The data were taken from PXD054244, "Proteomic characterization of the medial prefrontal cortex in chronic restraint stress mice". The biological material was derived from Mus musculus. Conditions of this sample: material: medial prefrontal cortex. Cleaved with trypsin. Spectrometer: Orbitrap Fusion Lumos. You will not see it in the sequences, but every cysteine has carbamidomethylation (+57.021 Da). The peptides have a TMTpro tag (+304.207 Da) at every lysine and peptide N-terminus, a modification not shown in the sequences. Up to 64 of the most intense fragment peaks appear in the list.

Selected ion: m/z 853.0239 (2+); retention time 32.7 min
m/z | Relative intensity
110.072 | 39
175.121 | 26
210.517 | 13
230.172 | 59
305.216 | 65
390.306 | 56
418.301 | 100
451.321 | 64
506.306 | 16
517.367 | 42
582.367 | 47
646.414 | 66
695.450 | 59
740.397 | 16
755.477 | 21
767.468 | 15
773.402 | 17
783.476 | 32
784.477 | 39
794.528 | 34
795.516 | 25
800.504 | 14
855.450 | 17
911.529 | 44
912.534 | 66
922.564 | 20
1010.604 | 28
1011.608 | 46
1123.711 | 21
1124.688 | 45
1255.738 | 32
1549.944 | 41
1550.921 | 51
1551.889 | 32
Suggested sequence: IVEHQVLMK, probability 0.99
Mods: only the fixed ones
Formula: C65[13C]14H135N15[15N]4O19S
Precursor mass error: +4.6 ppm
Explained intensity: 55%
Cleavages seen: 8 of 8
Protein's organism: Mus musculus
Observed mass: 1704.033 Da
Interpreted peaks: 451.321 = y1; 582.367 = y2; 695.450 = y3; 794.528 = y4; 922.564 = y5; 418.301 = b1; 517.367 = b2; 646.414 = b3; 783.476 = b4; 911.529 = b5; 1010.604 = b6; 390.306 = a1; 755.477 = a4; 110.072 = imm(H); 305.216 = tag ion